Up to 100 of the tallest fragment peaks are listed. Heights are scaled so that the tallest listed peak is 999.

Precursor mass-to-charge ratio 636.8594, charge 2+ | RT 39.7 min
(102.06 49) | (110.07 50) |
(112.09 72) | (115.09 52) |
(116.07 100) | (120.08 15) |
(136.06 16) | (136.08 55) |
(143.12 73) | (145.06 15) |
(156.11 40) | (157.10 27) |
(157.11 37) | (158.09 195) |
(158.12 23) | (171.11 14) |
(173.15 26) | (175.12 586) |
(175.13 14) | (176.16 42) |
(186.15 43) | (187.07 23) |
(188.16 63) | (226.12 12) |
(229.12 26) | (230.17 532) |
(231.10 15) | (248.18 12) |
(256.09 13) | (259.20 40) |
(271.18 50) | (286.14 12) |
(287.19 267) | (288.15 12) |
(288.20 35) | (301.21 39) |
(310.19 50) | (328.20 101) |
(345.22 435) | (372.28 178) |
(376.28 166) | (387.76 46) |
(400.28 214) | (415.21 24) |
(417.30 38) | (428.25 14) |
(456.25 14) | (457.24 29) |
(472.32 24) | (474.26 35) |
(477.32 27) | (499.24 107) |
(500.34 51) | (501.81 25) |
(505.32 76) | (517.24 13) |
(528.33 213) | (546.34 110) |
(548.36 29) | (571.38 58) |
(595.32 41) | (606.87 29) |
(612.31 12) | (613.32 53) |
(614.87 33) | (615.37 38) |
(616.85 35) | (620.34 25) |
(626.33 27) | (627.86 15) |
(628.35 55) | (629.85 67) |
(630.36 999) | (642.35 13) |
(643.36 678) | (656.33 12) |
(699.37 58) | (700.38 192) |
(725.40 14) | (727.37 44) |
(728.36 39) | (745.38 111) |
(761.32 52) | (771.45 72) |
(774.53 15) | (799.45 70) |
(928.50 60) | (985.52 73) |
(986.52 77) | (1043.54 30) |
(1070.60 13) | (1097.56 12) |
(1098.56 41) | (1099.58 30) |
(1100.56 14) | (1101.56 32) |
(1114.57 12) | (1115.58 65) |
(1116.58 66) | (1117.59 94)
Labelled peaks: 102.06 is E immonium; 112.09 is R-NH3 immonium; 143.12 is GL-CO internal; 157.10 is GV internal; 157.11 is y1-H2O; 158.09 is y1-NH3; 171.11 is GL internal; 175.12 is y1; 187.07 is EG internal; 229.12 is VE internal; 230.17 is tag ion; 259.20 is a1; 271.18 is y2-NH3; 286.14 is GVE internal; 287.19 is b1; 288.20 is y2; 328.20 is y3-NH3; 345.22 is y3; 372.28 is a2; 400.28 is b2; 457.24 is y4-NH3; 474.26 is y4; 500.34 is a3; 528.33 is b3; 613.32 is y6-NH3; 615.37 is a4; 626.33 is b4-NH3; 627.86 is parent-H2O++; 630.36 is y6; 643.36 is b4; 700.38 is b5; 727.37 is y7-H2O; 728.36 is y7-NH3; 745.38 is y7; 771.45 is a6; 799.45 is b6; 928.50 is b7; 985.52 is b8; 986.52 is b8 iso1
Top hit: [TMT6plex]-GLQN[Deamidated]GVEGLR
Confidence: high
Other contenders: none in contention
Modifications: a TMT 6/10/11-plex tag on the N-terminus and deamidation on N4
Precursor mass error: +0.5 ppm
Intensity explained: 71%
Backbone bonds with an ion: 9 of 9
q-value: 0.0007
Protein match: L-2-hydroxyglutarate dehydrogenase, mitochondrial (L2hgdh, Q91YP0)
Protein positions: 157-166
Precursor neutral mass: 1271.704 Da

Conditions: The sample was prepared from Mus musculus. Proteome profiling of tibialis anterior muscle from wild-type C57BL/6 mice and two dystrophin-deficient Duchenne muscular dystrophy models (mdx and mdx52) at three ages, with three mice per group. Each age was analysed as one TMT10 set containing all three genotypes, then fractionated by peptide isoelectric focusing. Experimental condition: strain: C57BL/6 background; material: tibialis anterior muscle; health: mixed: healthy and Duchenne muscular dystrophy models; time: 16 weeks of age; multiplexed genotypes: wild type, mdx, mdx52 (3 mice each); fraction: IEF fraction 22. The protein sample was treated with trypsin for digestion. Note that the data were acquired on Q Exactive with HCD fragmentation.